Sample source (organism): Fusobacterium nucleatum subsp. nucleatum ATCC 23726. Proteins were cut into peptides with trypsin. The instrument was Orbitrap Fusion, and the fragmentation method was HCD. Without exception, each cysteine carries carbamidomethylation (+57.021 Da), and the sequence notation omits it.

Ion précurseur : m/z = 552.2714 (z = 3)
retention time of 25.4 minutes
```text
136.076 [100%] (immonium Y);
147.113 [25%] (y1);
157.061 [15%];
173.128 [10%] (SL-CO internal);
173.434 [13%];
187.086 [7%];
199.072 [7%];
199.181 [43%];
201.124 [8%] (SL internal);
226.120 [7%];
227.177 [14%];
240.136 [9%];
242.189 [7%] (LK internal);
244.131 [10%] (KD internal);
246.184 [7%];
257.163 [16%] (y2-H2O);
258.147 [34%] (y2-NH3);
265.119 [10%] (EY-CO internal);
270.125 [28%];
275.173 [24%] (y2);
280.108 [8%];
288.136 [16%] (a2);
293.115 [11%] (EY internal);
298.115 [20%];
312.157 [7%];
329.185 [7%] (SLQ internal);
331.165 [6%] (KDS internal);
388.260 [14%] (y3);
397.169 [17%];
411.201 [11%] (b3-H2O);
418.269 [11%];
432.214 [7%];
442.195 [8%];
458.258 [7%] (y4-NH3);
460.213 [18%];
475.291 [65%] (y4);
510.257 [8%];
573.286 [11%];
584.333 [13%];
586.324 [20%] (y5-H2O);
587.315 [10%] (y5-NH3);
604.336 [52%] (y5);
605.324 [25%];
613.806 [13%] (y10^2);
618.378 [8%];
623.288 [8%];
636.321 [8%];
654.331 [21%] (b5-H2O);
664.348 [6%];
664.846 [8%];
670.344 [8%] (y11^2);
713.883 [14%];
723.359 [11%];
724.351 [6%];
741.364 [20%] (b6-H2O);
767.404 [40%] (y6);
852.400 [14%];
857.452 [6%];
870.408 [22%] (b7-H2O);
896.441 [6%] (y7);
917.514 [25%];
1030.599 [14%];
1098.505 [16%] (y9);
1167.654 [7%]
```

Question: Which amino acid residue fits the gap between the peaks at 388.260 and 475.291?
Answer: The interval measures 87.031 and matches serine (S), residue mass 87.032.

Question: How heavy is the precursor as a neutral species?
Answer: Using (m/z − 1.00728) × 3, the mass is 1653.792 Da.

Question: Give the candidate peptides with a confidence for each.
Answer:
1) EWLKDSEYESLQK (almost certain, 99%)

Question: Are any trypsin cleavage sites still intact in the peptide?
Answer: Uncut after K4; total 1.

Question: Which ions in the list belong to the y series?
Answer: y1, y2, y3, y4, y5, y6, y7, y9, y10 and y11.